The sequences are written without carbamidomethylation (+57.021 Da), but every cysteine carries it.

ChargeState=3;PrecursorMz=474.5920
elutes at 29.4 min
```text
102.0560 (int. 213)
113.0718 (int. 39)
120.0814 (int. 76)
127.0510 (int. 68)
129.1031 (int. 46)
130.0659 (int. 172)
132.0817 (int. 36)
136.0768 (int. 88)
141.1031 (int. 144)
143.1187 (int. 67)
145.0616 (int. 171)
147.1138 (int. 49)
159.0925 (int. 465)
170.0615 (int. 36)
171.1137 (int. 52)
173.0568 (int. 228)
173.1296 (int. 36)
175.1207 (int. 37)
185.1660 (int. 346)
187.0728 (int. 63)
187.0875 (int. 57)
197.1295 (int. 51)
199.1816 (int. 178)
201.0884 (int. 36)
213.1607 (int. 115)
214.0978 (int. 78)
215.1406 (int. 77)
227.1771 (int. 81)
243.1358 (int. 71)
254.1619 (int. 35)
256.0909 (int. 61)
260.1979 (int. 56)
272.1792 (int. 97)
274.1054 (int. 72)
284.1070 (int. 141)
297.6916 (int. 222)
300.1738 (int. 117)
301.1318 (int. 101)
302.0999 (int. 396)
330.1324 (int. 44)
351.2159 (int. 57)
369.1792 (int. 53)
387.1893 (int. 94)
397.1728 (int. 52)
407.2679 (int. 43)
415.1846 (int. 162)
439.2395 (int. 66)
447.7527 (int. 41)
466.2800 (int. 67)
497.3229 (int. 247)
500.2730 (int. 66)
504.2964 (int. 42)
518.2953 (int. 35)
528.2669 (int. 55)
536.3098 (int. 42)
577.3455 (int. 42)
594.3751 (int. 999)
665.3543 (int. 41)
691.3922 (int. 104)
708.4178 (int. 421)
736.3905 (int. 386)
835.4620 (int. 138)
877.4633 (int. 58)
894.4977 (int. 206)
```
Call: N[Deamidated]GEIIWNPPRPK - 98%
Molecular formula: C65H100N18O18 | Mass error: +5.5 ppm | Intensity explained: 66% | Bonds covered: 8 of 11 | Precursor neutral mass: 1420.754 Da
Fragment annotation: y_5 (594.3751) | immonium W (159.0925) | y_6 (708.4178) | b_3 (302.0999) | y_4 (497.3229) | b_2 (173.0568) | y_5 2+ (297.6916) | immonium E (102.0560) | y_7 (894.4977) | II-CO internal (199.1816) | a_2 (145.0616) | b_4 (415.1846) | IW internal (300.1738) | y_6-NH3 (691.3922) | WN internal (301.1318) | IW-CO internal (272.1792) | a_4 (387.1893) | II internal (227.1771) | EI-CO internal (215.1406) | a_3 (274.1054) | EI internal (243.1358) | a_5 (500.2730) | y_7-NH3 2+ (439.2395) | GE internal (187.0728) | PPR internal (351.2159) | b_5 (528.2669) | b_4-H2O (397.1728) | y_1 (147.1138) | y_1-H2O (129.1031) | y_8 2+ (504.2964) | y_5-NH3 (577.3455) | y_7 2+ (447.7527) | PR internal (254.1619)

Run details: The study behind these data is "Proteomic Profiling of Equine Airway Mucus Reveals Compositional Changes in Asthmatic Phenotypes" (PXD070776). The sample was obtained from Equus caballus. Proteolytic enzyme: trypsin. MS2 spectra: HCD, acquired on Q Exactive HF.